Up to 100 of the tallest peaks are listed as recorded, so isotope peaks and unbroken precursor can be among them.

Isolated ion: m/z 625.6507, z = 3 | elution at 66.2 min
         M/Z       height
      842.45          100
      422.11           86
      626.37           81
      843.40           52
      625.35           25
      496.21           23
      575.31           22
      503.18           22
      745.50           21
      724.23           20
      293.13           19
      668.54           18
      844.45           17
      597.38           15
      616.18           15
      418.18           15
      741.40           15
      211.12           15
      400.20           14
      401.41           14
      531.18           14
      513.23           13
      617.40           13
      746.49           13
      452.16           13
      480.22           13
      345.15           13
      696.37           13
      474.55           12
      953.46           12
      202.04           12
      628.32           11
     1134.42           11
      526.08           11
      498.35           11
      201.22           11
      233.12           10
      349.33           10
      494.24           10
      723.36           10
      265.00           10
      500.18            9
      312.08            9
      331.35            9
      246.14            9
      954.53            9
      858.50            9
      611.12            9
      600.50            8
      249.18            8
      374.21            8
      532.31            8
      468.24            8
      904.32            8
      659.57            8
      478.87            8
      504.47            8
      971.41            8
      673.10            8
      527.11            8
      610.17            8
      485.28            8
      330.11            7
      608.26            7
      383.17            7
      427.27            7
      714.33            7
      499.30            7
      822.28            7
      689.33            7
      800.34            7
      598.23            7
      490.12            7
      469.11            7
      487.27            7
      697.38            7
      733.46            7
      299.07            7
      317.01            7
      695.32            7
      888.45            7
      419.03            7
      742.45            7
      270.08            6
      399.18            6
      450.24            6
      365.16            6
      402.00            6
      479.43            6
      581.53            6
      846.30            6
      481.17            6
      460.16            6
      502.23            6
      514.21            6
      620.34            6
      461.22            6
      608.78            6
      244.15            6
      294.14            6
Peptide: NSDTLPIYEPGLDDVVK (0.99)
PTMs: none | Calculated mass: 1873.9309 Da | Mass error: -0.3 ppm | Measured neutral mass: 1873.930 Da | Cleavage: one end was not made by the enzyme
Assignments: b2 at 202.04, y2 at 246.14, b3-H2O at 299.07, b4-H2O at 400.20, b4 at 418.18, y8(2+) at 422.11, b5-H2O at 513.23, b5 at 531.18, y5 at 575.31, b6 at 628.32, y12(2+) at 673.10, b7-H2O at 723.36, b7 at 741.40, b7+i at 742.45, y7 at 745.50, y8 at 842.45, y8+i at 843.40, y9-H2O at 953.46, y9-H2O+i at 954.53

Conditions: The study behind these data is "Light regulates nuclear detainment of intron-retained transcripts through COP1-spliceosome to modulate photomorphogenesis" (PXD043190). The sample analysed here came from Arabidopsis thaliana. Experimental condition: genotype: DCS5 overexpression (YFP tag); treatment: immunoprecipitation bait DCS5 (YFP tag). The proteins underwent trypsin digestion. Measured on Orbitrap Fusion (HCD). Fragment masses are of low resolution, good to about 0.5 m/z.